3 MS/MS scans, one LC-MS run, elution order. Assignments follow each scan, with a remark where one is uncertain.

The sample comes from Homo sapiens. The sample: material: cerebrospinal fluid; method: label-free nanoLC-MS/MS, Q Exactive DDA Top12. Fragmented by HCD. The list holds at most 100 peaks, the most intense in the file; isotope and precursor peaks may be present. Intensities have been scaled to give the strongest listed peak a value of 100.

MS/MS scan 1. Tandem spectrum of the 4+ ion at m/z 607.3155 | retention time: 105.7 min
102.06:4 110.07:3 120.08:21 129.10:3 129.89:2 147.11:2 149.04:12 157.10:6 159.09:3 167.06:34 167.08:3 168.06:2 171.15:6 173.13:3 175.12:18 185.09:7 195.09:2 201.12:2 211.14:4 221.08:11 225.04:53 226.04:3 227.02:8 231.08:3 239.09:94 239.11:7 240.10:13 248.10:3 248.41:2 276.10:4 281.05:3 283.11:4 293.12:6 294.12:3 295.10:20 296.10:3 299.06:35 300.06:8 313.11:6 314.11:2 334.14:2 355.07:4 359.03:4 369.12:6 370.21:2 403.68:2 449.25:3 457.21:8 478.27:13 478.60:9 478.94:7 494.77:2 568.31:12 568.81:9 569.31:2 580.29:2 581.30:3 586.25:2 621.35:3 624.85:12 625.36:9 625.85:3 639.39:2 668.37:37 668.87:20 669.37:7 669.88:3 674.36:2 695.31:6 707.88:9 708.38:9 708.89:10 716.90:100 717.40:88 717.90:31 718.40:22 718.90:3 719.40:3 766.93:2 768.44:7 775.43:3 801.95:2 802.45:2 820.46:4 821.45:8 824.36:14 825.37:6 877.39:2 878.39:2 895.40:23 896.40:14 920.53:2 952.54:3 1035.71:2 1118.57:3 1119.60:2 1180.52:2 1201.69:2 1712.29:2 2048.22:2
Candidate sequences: {"THPLMDEAVPSIFNRPWFLR": "99%"}
Precursor error: -1.5 ppm
Matched intensity: 57%
Backbone bonds with an ion: 13 of 19
Taxon: Homo sapiens
Ions assigned: y11++ 716.90, y11++ isotope 717.40, y10++ 668.37, y11++ 2nd isotope 717.90, b8+ 895.40, y11++ 3rd isotope 718.40, imm F 120.08, y10++ isotope 668.87, y1+ 175.12, b8+ isotope 896.40, b7+ 824.36, y11+++ 478.27, y8++ 568.31, y9++ 624.85, y11-NH3++ isotope 708.89, y8++ isotope 568.81, y11-NH3++ 708.38, y11-H2O++ 707.88, y11+++ isotope 478.60, int(PLMD) 457.21, b2+ 239.11, y10++ 2nd isotope 669.37, int(PS) 185.09, y11+++ 2nd isotope 478.94, int(PS-CO) 157.10, b6+ 695.31, b7+ isotope 825.37, int(PL) 211.14, imm E 102.06, y4+ 621.35, int(PS-H2O) 167.08, b4+ 449.25, y8-NH3+ 1118.57, imm H 110.07, imm W 159.09, int(SI-CO) 173.13, b8-H2O+ isotope 878.39, b5+ 580.29, int(PLMDE) 586.25, y8++ 2nd isotope 569.31, y13++ isotope 802.45, b8-H2O+ 877.39, y13++ 801.95, b7-H2O++ 403.68, y7++ 494.77, int(SI) 201.12

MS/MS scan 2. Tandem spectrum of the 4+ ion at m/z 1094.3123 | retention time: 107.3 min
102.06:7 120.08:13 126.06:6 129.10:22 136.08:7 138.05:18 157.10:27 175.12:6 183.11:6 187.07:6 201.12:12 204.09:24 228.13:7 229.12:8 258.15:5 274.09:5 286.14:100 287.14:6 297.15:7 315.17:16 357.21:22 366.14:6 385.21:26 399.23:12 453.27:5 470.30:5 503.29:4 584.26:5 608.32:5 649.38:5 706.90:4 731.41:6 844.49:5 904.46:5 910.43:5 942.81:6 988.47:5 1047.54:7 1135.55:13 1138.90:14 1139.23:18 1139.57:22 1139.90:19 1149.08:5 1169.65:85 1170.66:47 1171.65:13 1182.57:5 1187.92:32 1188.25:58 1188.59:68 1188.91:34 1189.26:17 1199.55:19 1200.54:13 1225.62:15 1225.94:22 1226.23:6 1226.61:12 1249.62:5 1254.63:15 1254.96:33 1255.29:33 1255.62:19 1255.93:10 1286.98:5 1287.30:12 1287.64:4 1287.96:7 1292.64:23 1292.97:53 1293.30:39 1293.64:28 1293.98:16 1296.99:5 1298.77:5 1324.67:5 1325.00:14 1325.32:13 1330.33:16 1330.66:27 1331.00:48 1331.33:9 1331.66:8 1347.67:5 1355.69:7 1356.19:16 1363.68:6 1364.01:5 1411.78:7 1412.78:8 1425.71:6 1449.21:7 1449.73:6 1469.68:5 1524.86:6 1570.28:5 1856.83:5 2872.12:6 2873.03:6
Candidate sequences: {"VGEVLNSIFFELEADEREPTESTQQLNKPEVLEVTLNR via the M+1 peak": "75%"}
Ions assigned: b3+ 286.14, y10+ 1169.65, y30+++ 2nd isotope 1188.59, y30+++ isotope 1188.25, y33+++ isotope 1292.97, y34+++ 2nd isotope 1331.00, y10+ isotope 1170.66, y33+++ 2nd isotope 1293.30, y30+++ 3rd isotope 1188.91, y32+++ isotope 1254.96, y32+++ 2nd isotope 1255.29, y30+++ 1187.92, y33+++ 3rd isotope 1293.64, b2+ 157.10, y34+++ isotope 1330.66, b4+ 385.21, y33+++ 1292.64, y31+++ isotope 1225.94, a2+ 129.10, y29+++ 2nd isotope 1139.57, a4+ 357.21, y32+++ 3rd isotope 1255.62, y29+++ 3rd isotope 1139.90, y29+++ isotope 1139.23, y34+++ 1330.33, y23++ isotope 1356.19, int(LNS) 315.17, y31+++ 1225.62, y32+++ 1254.63, y29+++ 1138.90, b35+++ isotope 1325.00, imm F 120.08, b35+++ 2nd isotope 1325.32, int(SI) 201.12, y34+++ 3rd isotope 1331.33, int(EV) 229.12, y12+ isotope 1412.78, int(LNS-H2O) 297.15, int(LN) 228.13, y23++ 1355.69, imm E 102.06, y12+ 1411.78, int(GE) 187.07, y13+ 1524.86, b3+ isotope 287.14, int(SI-H2O) 183.11, y6+ 731.41, y1+ 175.12, b35+++ 1324.67, y7+ 844.49, a3+ 258.15, y11++ 649.38, y4+ 503.29

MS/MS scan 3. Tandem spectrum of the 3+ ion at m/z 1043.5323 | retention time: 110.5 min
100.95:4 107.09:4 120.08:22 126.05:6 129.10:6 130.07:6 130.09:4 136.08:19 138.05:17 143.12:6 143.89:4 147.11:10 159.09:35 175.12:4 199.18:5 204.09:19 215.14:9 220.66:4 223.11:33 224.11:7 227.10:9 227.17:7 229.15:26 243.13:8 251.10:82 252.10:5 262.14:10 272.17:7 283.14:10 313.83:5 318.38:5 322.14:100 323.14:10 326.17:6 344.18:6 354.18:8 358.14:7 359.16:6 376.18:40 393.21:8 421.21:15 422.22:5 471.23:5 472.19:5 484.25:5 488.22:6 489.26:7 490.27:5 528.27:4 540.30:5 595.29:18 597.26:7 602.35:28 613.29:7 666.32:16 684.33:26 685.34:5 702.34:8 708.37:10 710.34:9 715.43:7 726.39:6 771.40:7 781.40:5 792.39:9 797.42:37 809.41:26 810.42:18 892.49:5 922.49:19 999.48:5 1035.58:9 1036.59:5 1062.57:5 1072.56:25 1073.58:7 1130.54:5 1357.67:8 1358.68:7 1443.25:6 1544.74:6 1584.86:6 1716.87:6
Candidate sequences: {"SYAVPGQANELVLIEWGNNPMEILINDK via the M+1 peak": "90%"}
Matched intensity: 54%
Backbone bonds with an ion: 12 of 27
Taxon: Homo sapiens
Ions assigned: b3+ 322.14, b2+ 251.10, y3+ 376.18, imm W 159.09, a2+ 223.11, y5+ 602.35, y9+ 1072.56, imm Y 136.08, b4+ 421.21, b3+ isotope 323.14, y2+ 262.14, y1+ 147.11, int(PGQ) 283.14, int(EL-CO) 215.14, a4+ 393.21, int(PGQA) 354.18, int(EL) 243.13, y12+ 1357.67, int(LI) 227.17, int(PGQANE) 597.26, int(PME) 358.14, y4+ 489.26, y12+ isotope 1358.68, y6+ 715.43, a2+ isotope 224.11, y1-H2O+ 129.10, y3-NH3+ 359.16, int(NPME) 472.19, b11+ 1130.54, int(LI-CO) 199.18, int(PMEI) 471.23, b2+ isotope 252.10, y9-NH3++ 528.27, y1-NH3+ 130.09